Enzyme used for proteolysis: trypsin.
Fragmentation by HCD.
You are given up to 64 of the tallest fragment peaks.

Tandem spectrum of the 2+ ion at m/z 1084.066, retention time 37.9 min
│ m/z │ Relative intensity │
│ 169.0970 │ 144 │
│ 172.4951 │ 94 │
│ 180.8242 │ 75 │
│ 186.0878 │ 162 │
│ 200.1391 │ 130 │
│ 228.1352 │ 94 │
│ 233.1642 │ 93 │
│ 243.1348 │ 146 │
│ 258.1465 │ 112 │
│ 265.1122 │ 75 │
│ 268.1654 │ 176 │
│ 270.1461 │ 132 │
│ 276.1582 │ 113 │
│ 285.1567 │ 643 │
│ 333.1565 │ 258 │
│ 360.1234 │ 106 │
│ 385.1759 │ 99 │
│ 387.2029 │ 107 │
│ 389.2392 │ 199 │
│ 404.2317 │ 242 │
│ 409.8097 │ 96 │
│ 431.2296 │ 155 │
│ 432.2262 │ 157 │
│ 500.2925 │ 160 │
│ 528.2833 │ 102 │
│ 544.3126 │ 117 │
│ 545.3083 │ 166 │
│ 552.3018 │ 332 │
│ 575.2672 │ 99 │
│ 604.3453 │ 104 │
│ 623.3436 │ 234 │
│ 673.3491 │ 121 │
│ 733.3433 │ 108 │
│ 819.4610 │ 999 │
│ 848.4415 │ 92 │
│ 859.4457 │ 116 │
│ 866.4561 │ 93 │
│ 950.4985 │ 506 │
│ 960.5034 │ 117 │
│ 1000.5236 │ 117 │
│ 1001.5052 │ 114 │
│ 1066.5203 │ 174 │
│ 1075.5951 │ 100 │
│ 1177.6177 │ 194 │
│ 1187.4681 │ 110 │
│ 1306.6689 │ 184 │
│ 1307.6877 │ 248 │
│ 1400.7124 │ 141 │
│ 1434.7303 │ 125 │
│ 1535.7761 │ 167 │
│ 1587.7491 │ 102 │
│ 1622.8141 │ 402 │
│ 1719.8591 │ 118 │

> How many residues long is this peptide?
19 residues long.

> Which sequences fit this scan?
1. VGQFLSTQENIMPVAYIEK	firm, 99%

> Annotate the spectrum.
819.4610	y7
285.1567	b3
950.4985	y8
1622.8141	y14
552.3018	y4
333.1565	int GQF
404.2317	a4
623.3436	y5
389.2392	y3
1177.6177	y10
1306.6689	y11
268.1654	int PVA
1535.7761	y13
545.3083	b5
186.0878	int GQ
432.2262	b4
431.2296	int PVAY
243.1348	int IE
200.1391	int NI-CO
1434.7303	y12
544.3126	int PVAYI
859.4457	y15-H2O²⁺
276.1582	y2
258.1465	y2-H2O
528.2833	b5-NH3
228.1352	int NI

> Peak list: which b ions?
b3, b4 and b5.

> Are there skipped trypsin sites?
It has none.

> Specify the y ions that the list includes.
y2, y3, y4, y5, y7, y8, y10, y11, y12, y13 and y14.